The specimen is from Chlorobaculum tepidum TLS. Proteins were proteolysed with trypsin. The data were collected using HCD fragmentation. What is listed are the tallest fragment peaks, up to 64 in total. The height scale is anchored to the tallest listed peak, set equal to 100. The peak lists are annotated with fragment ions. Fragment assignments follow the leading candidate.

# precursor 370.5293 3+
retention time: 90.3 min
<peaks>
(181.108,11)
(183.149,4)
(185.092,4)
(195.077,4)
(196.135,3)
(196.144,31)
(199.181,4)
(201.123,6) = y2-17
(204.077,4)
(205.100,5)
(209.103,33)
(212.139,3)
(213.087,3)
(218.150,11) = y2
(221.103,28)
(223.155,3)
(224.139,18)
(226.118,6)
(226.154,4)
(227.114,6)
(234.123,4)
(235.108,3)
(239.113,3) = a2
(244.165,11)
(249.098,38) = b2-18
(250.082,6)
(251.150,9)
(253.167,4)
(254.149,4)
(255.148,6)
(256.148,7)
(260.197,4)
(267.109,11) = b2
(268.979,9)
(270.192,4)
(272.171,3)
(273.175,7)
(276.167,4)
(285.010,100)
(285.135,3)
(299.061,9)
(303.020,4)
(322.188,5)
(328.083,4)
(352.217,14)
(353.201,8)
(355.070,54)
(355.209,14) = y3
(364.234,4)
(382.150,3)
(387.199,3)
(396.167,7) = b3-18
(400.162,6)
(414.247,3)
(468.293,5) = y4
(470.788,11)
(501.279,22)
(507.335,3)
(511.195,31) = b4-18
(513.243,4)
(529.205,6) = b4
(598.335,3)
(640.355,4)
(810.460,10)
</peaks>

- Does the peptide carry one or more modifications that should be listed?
  None.

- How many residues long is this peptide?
  A total of 9 residues.

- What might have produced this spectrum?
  {"EHFDLLHAK": 0.99}